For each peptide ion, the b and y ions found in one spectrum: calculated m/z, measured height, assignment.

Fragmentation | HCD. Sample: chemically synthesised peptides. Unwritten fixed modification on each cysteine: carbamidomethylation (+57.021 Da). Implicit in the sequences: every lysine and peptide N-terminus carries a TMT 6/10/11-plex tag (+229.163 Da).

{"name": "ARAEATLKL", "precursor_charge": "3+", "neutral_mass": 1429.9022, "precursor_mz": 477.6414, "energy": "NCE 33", "mz": [132.102, 229.158, 264.676, 301.207, 329.198, 364.716, 415.240, 471.782, 489.360, 602.444, 650.411, 657.388, 703.492, 728.425, 774.529, 829.473, 903.571, 942.557, 974.608], "y": [9, 17, 5, 2, 65, 16, 22, 21, 100, 41, 7, 4, 28, 4, 28, 5, 4, 9, 4], "ion": ["y1", "b2^2+", "b3^2+", "b1", "b4^2+", "b5^2+", "b6^2+", "b7^2+", "y2", "y3", "b8^2+", "b4", "y4", "b5", "y5", "b6", "y6", "b7", "y7"]}

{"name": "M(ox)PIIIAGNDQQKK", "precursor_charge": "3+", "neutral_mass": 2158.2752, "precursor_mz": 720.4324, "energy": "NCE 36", "mz": [367.270, 376.276, 377.206, 431.300, 474.258, 495.329, 552.843, 587.342, 609.864, 638.375, 673.893, 700.427, 730.435, 733.534, 786.977, 813.511, 843.519, 861.592, 884.548, 892.046, 989.651, 1104.678, 1170.639, 1218.721, 1275.742, 1346.779, 1459.863], "y": [6, 31, 61, 7, 1, 100, 8, 8, 6, 19, 28, 11, 29, 11, 22, 7, 4, 5, 3, 62, 6, 2, 1, 3, 7, 7, 2], "ion": ["y2^2+", "y1", "b1", "y3^2+", "b2", "y4^2+", "y5^2+", "b3", "y6^2+", "y7^2+", "y8^2+", "b4", "y9^2+", "y2", "y10^2+", "b5", "y11^2+", "y3", "b6", "y12^2+", "y4", "y5", "b9", "y6", "y7", "y8", "y9"]}

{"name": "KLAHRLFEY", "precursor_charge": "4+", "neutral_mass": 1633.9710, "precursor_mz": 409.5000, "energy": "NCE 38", "mz": [182.081, 294.218, 303.541, 350.760, 355.575, 386.278, 393.269, 442.292, 454.808, 485.306, 532.858, 589.400], "y": [40, 25, 4, 17, 100, 31, 22, 21, 22, 13, 4, 3], "ion": ["y1", "b1^2+", "b4^3+", "b2^2+", "b5^3+", "b3^2+", "b6^3+", "b7^3+", "b4^2+", "b8^3+", "b5^2+", "b6^2+"]}

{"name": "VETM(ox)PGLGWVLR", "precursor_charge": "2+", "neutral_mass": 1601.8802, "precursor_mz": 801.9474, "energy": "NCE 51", "mz": [175.119, 288.203, 329.239, 387.271, 458.281, 559.329, 573.351, 630.372, 706.364, 743.456, 800.478, 897.531], "y": [96, 16, 100, 7, 69, 54, 4, 8, 9, 3, 5, 15], "ion": ["y1", "y2", "b1", "y3", "b2", "b3", "y4", "y5", "b4", "y6", "y7", "y8"]}

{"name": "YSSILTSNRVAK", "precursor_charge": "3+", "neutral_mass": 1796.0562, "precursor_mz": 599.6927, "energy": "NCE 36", "mz": [351.745, 376.276, 393.234, 408.766, 447.313, 452.282, 480.266, 502.806, 546.381, 559.348, 567.298, 615.890, 626.348, 659.406, 675.883, 680.382, 702.922, 711.401, 793.466, 894.513, 903.557, 981.545, 1004.605, 1095.588, 1117.689, 1230.773, 1317.805, 1404.837], "y": [8, 52, 38, 8, 100, 12, 17, 9, 80, 14, 49, 11, 45, 22, 5, 91, 82, 13, 66, 27, 6, 10, 11, 9, 11, 2, 3, 4], "ion": ["y4^2+", "y1", "b1", "y5^2+", "y2", "y6^2+", "b2", "y7^2+", "y3", "y8^2+", "b3", "y9^2+", "b9^2+", "y10^2+", "b10^2+", "b4", "y11^2+", "b11^2+", "b5", "b6", "y6", "b7", "y7", "b8", "y8", "y9", "y10", "y11"]}

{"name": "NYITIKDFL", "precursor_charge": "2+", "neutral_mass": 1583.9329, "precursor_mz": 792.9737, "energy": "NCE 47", "mz": [344.213, 507.276, 620.361, 621.371, 653.892, 721.408, 751.455, 834.492, 864.539, 965.587, 1078.671], "y": [100, 73, 34, 7, 3, 26, 10, 5, 3, 4, 1], "ion": ["b1", "b2", "b3", "y8^2+", "b7^2+", "b4", "y4", "b5", "y5", "y6", "y7"]}